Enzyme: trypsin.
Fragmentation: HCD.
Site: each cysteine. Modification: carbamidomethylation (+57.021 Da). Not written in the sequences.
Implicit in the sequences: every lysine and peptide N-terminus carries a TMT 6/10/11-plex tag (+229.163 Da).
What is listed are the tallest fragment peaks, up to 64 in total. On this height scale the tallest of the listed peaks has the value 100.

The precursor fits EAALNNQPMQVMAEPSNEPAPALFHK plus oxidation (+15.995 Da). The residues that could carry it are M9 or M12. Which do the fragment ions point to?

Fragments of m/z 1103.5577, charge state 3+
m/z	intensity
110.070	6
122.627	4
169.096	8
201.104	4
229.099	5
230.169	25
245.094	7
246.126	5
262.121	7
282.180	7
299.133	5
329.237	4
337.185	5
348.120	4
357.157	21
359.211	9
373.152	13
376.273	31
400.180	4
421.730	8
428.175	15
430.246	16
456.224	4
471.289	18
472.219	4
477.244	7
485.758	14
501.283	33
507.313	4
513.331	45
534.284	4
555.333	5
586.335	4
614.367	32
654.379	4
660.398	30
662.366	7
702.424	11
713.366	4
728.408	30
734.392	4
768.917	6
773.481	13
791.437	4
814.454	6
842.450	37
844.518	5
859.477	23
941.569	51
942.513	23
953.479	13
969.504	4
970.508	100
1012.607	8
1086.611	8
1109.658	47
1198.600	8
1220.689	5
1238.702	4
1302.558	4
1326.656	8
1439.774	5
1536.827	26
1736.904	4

The modification lies on M12, hence EAALNNQPMQVM[+15.9949]AEPSNEPAPALFHK. Looking at b9 at 1198.600 and b10 at 1326.656, the match is with M12, not with M9.

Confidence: 99%
Interpreted peaks:
imm(H)	110.07
int. PA	169.10
int. PM-CO	201.10
int. PM	229.10
intact tag	230.17
int. PAL	282.18
int. PSN	299.13
int. PAPA	337.19
int. M[+15.9949]AE	348.12
int. QPM	357.16
b1	359.21
y1	376.27
int. EPSN	428.18
b2	430.25
int. PMQV	456.22
y6²⁺	471.29
b3	501.28
y2	513.33
y8²⁺	555.33
b4	614.37
y3	660.40
b5	728.41
y12²⁺	768.92
y4	773.48
a6	814.45
b6	842.45
y5	844.52
y6	941.57
a7	942.51
b7-NH3	953.48
b7	970.51
y7	1012.61
y8	1109.66
b9	1198.60
y9-H2O	1220.69
y9	1238.70
b10	1326.66
y11	1439.77
y12	1536.83
y14	1736.90